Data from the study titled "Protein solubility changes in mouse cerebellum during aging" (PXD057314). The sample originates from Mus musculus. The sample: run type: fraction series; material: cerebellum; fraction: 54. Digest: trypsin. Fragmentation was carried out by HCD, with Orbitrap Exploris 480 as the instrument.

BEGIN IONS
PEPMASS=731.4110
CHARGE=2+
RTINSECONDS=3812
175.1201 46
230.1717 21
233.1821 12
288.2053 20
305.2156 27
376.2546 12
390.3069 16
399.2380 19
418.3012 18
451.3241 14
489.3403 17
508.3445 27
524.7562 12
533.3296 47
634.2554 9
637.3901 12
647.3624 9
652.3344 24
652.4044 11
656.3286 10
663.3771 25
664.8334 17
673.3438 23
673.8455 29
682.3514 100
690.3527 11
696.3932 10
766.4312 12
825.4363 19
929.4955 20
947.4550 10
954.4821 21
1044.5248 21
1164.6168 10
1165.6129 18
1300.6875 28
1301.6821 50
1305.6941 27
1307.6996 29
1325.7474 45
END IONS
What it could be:
1. [TMTpro]-IDYEEGK[TMTpro] (very strong, 99%)
Mods: a TMTpro tag on the N-terminus and a TMTpro tag on K7
Molecular formula: C53[13C]14H106N10[15N]4O21
Error: +4.5 ppm
Protein's organism: Mus musculus
Precursor neutral mass: 1460.807 Da
Order not shown by the fragments: none
Matched peaks: 533.3296 is b2, 305.2156 is intact tag, 508.3445 is y2, 954.4821 is b5, 1044.5248 is y6, 929.4955 is y5, 825.4363 is b4, 418.3012 is b1, 390.3069 is a1, 451.3241 is y1, 766.4312 is y4, 637.3901 is y3, 696.3932 is b3